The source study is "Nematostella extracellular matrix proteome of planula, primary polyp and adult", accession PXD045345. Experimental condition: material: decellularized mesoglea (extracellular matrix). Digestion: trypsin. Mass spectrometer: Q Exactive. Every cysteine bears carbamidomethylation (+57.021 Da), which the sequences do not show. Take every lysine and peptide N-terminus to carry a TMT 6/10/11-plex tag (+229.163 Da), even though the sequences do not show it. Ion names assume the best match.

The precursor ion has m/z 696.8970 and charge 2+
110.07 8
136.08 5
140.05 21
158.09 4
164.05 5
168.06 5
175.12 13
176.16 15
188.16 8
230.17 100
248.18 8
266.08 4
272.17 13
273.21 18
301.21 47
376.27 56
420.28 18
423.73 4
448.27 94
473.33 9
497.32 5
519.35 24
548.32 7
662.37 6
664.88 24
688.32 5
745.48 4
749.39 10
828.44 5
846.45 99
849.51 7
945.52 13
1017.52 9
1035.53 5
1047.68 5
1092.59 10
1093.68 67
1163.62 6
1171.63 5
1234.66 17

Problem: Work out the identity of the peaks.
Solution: 230.17 [intact tag]; 273.21 [a1]; 301.21 [b1]; 376.27 [y1]; 420.28 [a2]; 423.73 [y6(2+)]; 448.27 [b2]; 519.35 [a3]; 548.32 [y3]; 662.37 [y4]; 749.39 [y5]; 828.44 [b6-NH3]; 846.45 [y6]; 945.52 [y7]; 1017.52 [b8]; 1092.59 [y8]

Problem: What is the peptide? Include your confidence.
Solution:
#1 AFVPSNGDK (prob. 0.99)

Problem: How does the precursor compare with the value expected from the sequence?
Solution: The mass error is -1.4 ppm, as the calculated m/z is 696.8980.

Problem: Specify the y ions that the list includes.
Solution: y1, y3, y4, y5, y6, y7 and y8.